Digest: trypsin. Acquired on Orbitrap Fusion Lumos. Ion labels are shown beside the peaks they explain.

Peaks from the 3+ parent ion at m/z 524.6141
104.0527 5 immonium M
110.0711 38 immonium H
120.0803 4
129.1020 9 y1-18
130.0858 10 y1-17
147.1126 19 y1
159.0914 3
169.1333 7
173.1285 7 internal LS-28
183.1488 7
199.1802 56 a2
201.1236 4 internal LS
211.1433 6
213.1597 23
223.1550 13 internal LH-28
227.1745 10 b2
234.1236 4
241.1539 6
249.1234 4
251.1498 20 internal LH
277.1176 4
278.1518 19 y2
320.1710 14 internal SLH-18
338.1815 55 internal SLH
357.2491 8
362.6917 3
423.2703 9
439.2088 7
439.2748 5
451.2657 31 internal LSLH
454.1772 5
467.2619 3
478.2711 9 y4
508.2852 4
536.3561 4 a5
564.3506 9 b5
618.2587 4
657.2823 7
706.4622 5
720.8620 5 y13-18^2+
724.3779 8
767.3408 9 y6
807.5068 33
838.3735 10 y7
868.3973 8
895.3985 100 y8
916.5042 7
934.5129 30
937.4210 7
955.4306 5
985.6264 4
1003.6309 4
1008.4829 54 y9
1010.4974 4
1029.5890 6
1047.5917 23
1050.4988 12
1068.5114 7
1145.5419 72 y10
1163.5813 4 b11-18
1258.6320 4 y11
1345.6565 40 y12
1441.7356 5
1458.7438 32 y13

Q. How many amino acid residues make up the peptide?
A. It contains 14 residues.

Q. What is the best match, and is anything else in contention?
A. LLSLHIGAC(+57.02)ESIMK (very strong)